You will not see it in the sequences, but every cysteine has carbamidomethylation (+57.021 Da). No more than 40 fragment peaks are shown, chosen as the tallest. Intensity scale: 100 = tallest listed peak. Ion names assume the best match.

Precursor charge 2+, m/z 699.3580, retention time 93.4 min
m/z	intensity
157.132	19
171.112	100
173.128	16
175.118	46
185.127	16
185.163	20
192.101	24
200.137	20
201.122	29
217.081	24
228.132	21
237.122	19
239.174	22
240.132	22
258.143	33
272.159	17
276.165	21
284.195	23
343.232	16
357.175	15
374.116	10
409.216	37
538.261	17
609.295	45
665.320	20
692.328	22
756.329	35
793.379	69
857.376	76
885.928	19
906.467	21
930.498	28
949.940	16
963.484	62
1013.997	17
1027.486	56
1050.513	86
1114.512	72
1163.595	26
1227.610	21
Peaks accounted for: y1 at 175.12; y3 at 409.22; y4 at 538.26; y5 at 609.30; y6 at 756.33; y7 at 857.38; y9 at 1027.49; y10 at 1114.51; b2 at 171.11; b3 at 284.20; y6-CH4SO at 692.33; y7-CH4SO at 793.38; y8-CH4SO at 906.47; y9-CH4SO at 963.48; y10-CH4SO at 1050.51; y11-CH4SO at 1163.60; int AL-CO at 157.13; int LS-CO at 173.13; int AL at 185.13; int LS at 201.12; int ES at 217.08; int LSG-H2O at 240.13; int LSG at 258.14; int ALS at 272.16
Leading candidate: VALSGLTM(+15.99)AESFR - firm, 99%
Formula: C60H100N16O20S
Calculated mass: 1396.7021 Da
Error: -0.4 ppm
Bonds covered: 9 of 12
Observed mass: 1396.701 Da
Order not shown by the fragments: V1-A2, G5-L6, S11-F12

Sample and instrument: Digestion: trypsin. Source instrument: Q Exactive.